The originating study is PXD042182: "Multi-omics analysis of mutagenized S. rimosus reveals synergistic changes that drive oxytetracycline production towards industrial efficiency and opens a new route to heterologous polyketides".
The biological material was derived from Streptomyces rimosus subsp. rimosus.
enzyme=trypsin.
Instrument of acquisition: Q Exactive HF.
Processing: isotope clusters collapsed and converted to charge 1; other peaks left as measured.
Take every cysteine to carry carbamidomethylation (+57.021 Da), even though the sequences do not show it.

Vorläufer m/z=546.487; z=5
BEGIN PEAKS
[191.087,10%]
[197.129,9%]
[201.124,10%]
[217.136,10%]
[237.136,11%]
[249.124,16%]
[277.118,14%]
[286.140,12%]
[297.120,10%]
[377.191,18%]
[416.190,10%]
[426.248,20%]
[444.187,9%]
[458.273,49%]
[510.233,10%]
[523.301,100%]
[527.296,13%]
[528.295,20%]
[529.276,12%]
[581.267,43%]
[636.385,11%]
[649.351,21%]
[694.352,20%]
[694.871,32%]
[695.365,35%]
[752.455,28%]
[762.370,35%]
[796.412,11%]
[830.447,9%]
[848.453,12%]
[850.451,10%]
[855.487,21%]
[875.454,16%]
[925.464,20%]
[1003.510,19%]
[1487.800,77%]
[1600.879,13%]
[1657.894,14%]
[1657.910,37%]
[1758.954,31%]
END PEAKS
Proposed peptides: {"GSHDLALFETGLVFRPTGDEKPSVR": 0.90}
Calculated mass: 2727.3980 Da; Bond coverage: 10 of 24; Organism: Streptomyces rimosus; Neutral mass: 2727.399 Da; Order not shown by the fragments: G1-L5, F8-E9, F14-G18, D19-K21, P22-R25
Ion assignments: 458.273 y4, 830.447 y7, 694.871 y12++, 1487.800 y13, 1600.879 y14, 1657.894 y15, 1758.954 y16, 510.233 b5, 581.267 b6, 694.352 b7